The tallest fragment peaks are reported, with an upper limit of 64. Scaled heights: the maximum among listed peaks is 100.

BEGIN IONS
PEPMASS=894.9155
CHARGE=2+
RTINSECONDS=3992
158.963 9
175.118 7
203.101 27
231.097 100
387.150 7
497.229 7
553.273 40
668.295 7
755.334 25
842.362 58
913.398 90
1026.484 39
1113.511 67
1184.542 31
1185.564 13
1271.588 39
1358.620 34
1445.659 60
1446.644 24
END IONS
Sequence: TEISSSASLASSDYSQR, 99%
Formula: C72H117N21O32
Bond coverage: 13 of 16
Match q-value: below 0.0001
Observed mass: 1787.816 Da
Annotation:
mz,ion
175.118,y1
203.101,a2
231.097,b2
553.273,y4
668.295,y5
755.334,y6
842.362,y7
913.398,y8
1026.484,y9
1113.511,y10
1184.542,y11
1271.588,y12
1358.620,y13
1445.659,y14

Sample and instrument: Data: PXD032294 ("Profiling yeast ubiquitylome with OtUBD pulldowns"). Source organism: Saccharomyces cerevisiae. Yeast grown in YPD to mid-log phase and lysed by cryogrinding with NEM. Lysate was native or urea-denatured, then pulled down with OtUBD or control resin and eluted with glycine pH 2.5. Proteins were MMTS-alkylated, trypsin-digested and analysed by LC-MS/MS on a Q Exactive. Experimental condition: material: whole cell lysate, affinity pulldown eluate; medium: YPD; time: mid-exponential phase. Proteolytic enzyme: trypsin. The instrument in this experiment was Q Exactive.